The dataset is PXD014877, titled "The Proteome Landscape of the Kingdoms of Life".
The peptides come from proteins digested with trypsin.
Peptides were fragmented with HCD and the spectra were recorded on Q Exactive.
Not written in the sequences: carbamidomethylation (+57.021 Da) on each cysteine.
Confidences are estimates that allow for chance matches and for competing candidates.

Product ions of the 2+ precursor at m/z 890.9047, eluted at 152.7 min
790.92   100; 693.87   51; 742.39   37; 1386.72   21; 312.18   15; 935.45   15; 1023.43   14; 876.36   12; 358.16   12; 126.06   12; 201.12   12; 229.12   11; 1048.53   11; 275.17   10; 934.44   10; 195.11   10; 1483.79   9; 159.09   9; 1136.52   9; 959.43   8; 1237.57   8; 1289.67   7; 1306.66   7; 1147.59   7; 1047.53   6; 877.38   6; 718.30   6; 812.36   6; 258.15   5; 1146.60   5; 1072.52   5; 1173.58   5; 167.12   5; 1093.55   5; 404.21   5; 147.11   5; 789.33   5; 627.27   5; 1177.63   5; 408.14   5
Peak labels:
  312.18 y2
  718.30 y6
  789.33 y7
  876.36 y8
  1023.43 y9
  1136.52 y10
  1237.57 y11
  229.12 b2
  358.16 b3
  812.36 y8-CH4SO
  959.43 y9-CH4SO
  1072.52 y10-CH4SO
  627.27 b5-H2O
  201.12 a2
  159.09 imm. W
Peptide call: DLEWTLFSAGM[Oxidation]SDHR
Confidence in the match: 0.99
Elemental formula: C77H113N21O26S | Monoisotopic mass: 1779.7886 Da | Matched intensity: 27% | Bonds covered: 9 of 14 | Precursor neutral mass: 1779.795 Da